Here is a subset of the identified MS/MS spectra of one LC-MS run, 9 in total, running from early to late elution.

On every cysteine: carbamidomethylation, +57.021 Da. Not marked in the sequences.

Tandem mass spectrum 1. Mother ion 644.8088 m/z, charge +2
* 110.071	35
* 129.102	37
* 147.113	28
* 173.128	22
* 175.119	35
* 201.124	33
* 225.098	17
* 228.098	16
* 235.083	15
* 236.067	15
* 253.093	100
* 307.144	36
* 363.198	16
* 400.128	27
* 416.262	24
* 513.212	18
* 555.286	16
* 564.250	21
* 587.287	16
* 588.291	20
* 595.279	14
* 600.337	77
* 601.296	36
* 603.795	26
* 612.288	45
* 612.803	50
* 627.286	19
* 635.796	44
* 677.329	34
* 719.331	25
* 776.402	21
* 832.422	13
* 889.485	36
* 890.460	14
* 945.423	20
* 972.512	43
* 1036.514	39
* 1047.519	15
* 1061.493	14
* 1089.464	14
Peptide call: DHM[Oxidation]LVIQECK - strong
Share of listed intensity explained: 54% | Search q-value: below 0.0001 | Stretches of unproven order: Q7-E8
Annotation:
110.071	Imm-H
129.102	y(1)-H2O
147.113	y(1)
225.098	a(2)
235.083	b(2)-H2O
253.093	b(2)
307.144	y(2)
400.128	b(3)
513.212	b(4)
564.250	y(4)
587.287	y(9)^2+
612.288	b(5)
612.803	parent-CH4SO^2+
635.796	parent-H2O^2+
677.329	y(5)
776.402	y(6)
889.485	y(7)
1036.514	y(8)

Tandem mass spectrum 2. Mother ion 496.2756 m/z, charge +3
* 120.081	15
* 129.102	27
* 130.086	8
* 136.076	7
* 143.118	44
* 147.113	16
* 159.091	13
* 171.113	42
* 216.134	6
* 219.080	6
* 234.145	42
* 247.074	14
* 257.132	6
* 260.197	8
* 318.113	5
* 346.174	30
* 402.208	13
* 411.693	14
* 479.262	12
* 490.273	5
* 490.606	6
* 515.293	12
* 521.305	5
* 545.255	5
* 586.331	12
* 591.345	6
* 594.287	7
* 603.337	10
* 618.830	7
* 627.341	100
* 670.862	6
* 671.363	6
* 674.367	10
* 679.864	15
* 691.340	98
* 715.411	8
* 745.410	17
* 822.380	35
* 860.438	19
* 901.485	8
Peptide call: RSGTIAWLRPDSK - very strong
Share of listed intensity explained: 41% | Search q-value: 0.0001 | Stretches of unproven order: R1-T4, L8-R9, P10-D11
Annotation:
129.102	y(1)-H2O
130.086	y(1)-NH3
147.113	y(1)
159.091	Imm-W
216.134	y(2)-H2O
234.145	y(2)
402.208	b(4)
490.273	parent-H2O^3+
490.606	parent-NH3^3+
515.293	b(5)
521.305	b(9)^2+
586.331	b(6)
618.830	b(11)-NH3^2+
627.341	b(11)^2+
670.862	b(12)^2+
671.363	b(12)^2+ iso1
715.411	y(6)
901.485	y(7)
Another precursor seems to contribute: MDAAVEDLK, 2+, precursor 496.24. Ions: b(2) 247.074, y(2) 260.197, b(3) 318.113, y(5) 603.337, y(6) 674.367, y(7) 745.410, y(8) 860.438

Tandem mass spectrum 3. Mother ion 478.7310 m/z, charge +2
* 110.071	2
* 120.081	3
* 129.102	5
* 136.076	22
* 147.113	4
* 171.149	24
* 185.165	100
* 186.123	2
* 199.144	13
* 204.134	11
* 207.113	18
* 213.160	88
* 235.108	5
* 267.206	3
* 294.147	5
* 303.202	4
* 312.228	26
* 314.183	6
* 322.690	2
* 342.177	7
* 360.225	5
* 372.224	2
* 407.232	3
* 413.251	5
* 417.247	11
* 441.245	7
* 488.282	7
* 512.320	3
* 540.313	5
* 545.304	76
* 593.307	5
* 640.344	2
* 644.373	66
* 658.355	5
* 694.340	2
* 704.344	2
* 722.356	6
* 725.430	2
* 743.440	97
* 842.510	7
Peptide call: AYEWIM[Oxidation]K - strong
Share of listed intensity explained: 12% | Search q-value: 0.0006 | Stretches of unproven order: A1-Y2
Annotation:
129.102	y(1)-H2O
136.076	Imm-Y
147.113	y(1)
207.113	a(2)
235.108	b(2)
294.147	y(2)
407.232	y(3)
593.307	y(4)
658.355	y(5)-CH4SO
704.344	y(5)-H2O
722.356	y(5)
Another precursor seems to contribute: LVVVGAGGVGK, 2+, precursor 478.30. Ions: y(2) 204.134, b(2) 213.160, y(3) 303.202, b(3) 312.228, y(4) 360.225, y(5) 417.247, y(6) 488.282, y(7) 545.304, y(8) 644.373, y(9) 743.440, y(10) 842.510

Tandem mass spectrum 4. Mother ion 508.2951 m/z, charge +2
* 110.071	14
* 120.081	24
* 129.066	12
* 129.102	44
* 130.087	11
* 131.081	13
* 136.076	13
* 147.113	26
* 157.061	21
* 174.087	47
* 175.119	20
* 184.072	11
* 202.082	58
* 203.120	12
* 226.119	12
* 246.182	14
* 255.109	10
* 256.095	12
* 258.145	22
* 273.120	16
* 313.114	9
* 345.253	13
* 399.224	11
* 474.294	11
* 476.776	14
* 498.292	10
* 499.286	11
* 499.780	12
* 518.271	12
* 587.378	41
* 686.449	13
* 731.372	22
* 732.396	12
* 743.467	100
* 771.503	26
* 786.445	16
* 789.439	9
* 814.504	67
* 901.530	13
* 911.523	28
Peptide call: NSAGVLEVVK - very strong
Share of listed intensity explained: 65% | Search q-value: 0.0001 | Stretches of unproven order: none
Annotation:
129.066	internal AG
129.102	y(1)-H2O
130.087	y(1)-NH3
147.113	y(1)
174.087	a(2)
184.072	b(2)-H2O
202.082	b(2)
246.182	y(2)
255.109	b(3)-H2O
256.095	b(3)-NH3
273.120	b(3)
313.114	b(4)-NH3
345.253	y(3)
399.224	internal GVLE
474.294	y(4)
499.286	parent-H2O^2+
499.780	parent-NH3^2+
587.378	y(5)
686.449	y(6)
743.467	y(7)
814.504	y(8)
901.530	y(9)

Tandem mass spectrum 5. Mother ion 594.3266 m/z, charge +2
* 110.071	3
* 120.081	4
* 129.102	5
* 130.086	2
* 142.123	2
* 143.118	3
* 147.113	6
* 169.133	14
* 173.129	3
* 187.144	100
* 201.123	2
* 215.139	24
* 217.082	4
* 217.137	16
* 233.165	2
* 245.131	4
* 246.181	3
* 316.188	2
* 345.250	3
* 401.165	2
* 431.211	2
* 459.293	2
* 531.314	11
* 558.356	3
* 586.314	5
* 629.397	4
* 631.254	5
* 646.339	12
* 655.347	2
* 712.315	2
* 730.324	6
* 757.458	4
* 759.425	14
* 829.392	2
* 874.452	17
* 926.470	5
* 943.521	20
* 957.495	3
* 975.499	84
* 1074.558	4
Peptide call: LMGEQAVQLAK - very strong
Share of listed intensity explained: 18% | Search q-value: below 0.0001 | Stretches of unproven order: G3-E4, Q8-A10
Annotation:
129.102	y(1)-H2O
130.086	y(1)-NH3
147.113	y(1)
201.123	y(2)-NH3
217.137	a(2)
245.131	b(2)
459.293	y(4)
558.356	y(5)
629.397	y(6)
757.458	y(7)
943.521	y(9)
1074.558	y(10)

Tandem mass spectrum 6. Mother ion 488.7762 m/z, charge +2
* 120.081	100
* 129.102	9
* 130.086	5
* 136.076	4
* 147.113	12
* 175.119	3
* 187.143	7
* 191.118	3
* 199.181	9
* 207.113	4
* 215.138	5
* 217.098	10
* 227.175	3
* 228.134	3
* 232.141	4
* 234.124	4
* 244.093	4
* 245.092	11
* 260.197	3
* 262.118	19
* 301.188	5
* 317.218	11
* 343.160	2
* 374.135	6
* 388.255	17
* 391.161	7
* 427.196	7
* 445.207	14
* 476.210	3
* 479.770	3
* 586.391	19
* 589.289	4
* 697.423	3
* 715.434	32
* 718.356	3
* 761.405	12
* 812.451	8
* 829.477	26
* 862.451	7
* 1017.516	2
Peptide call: FNEVVAGLK - very strong
Share of listed intensity explained: 74% | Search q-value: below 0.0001 | Stretches of unproven order: none
Annotation:
120.081	Imm-F
129.102	y(1)-H2O
130.086	y(1)-NH3
147.113	y(1)
228.134	internal VAG
234.124	a(2)
244.093	internal NE
245.092	b(2)-NH3
260.197	y(2)
262.118	b(2)
317.218	y(3)
343.160	internal NEV
374.135	b(3)-NH3
388.255	y(4)
391.161	b(3)
479.770	parent-H2O^2+
586.391	y(6)
697.423	y(7)-H2O
715.434	y(7)
812.451	y(8)-NH3
829.477	y(8)

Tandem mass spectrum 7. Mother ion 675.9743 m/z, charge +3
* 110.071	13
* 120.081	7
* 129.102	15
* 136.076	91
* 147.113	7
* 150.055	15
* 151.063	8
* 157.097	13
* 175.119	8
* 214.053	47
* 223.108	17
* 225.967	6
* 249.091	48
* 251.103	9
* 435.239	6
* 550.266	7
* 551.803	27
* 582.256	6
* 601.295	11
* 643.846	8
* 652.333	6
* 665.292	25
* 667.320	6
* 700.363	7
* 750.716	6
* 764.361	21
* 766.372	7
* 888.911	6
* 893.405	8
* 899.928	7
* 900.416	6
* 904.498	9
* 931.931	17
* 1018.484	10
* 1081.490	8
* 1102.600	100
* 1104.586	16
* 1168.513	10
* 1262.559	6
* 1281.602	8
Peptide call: YSEDLHLSSTEVDDM[Oxidation]IR - very strong
Share of listed intensity explained: 43% | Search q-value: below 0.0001 | Stretches of unproven order: E3-D4, L5-H6, S9-T10, M15-I16
Annotation:
110.071	Imm-H
136.076	Imm-Y
175.119	y(1)
223.108	a(2)
251.103	b(2)
435.239	y(3)
550.266	y(4)
601.295	y(5)-CH4SO
665.292	y(5)
700.363	y(6)-CH4SO
764.361	y(6)
766.372	y(13)^2+
893.405	y(7)
899.928	y(16)-CH4SO^2+
931.931	y(16)^2+
1081.490	y(9)
1168.513	y(10)
1262.559	b(11)
1281.602	y(11)

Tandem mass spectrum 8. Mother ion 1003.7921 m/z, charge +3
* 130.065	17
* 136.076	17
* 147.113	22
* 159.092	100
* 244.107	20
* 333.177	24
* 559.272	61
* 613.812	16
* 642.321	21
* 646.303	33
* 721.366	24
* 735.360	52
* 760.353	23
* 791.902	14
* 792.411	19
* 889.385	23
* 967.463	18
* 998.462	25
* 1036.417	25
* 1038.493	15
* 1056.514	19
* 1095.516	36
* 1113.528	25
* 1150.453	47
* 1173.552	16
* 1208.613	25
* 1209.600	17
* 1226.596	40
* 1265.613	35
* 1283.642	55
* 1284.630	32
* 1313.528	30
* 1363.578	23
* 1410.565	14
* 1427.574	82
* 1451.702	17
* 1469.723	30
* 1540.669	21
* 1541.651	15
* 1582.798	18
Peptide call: EPTRPPSGYAGIGWINYNM[Oxidation]ENSPEGEK - very strong
Share of listed intensity explained: 89% | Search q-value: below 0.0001 | Stretches of unproven order: E1-A10, P23-E24, G25-E26
Annotation:
136.076	Imm-Y
147.113	y(1)
159.092	Imm-W
244.107	internal GW
333.177	y(3)
559.272	y(5)
613.812	b(12)^2+
642.321	b(13)^2+
646.303	y(6)
735.360	b(14)^2+
760.353	y(7)
791.902	b(15)^2+
889.385	y(8)
967.463	b(9)-H2O
1036.417	y(9)
1038.493	b(10)-H2O
1056.514	b(10)
1095.516	b(11)-H2O
1113.528	b(11)
1150.453	y(10)
1173.552	b(21)-H2O^2+
1208.613	b(12)-H2O
1209.600	b(12)-NH3
1226.596	b(12)
1265.613	b(13)-H2O
1283.642	b(13)
1313.528	y(11)
1363.578	y(12)-CH4SO
1410.565	y(12)-NH3
1427.574	y(12)
1451.702	b(14)-H2O
1469.723	b(14)
1540.669	y(13)
1582.798	b(15)

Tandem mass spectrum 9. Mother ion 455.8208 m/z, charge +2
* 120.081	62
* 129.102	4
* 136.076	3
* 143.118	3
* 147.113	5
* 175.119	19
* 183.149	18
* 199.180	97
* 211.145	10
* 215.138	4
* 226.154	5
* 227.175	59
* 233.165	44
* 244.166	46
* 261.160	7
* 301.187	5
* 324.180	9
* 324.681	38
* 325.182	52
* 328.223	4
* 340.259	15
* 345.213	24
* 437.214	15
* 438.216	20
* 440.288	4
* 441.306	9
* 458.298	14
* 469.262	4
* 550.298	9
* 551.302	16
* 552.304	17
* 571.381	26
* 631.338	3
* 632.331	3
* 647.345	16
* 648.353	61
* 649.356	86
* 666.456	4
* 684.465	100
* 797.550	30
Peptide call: ILLLITPK - very strong
Share of listed intensity explained: 46% | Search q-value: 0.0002 | Stretches of unproven order: none
Annotation:
129.102	y(1)-H2O
147.113	y(1)
199.180	a(2)
215.138	internal IT
226.154	y(2)-H2O
227.175	b(2)
244.166	y(2)
328.223	internal LIT
340.259	b(3)
345.213	y(3)
440.288	y(4)-H2O
441.306	internal LLIT
458.298	y(4)
571.381	y(5)
666.456	y(6)-H2O
684.465	y(6)
797.550	y(7)

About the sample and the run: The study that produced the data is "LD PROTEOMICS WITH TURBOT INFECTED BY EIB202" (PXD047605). Organism(s): Scophthalmus maximus. Experimental condition: material: liver lipid droplets; time: 48 hours post-injection; treatment: PBS injection (control). The proteins were cleaved with trypsin. The mass spectrometer used was Q Exactive HF, with HCD as the fragmentation method.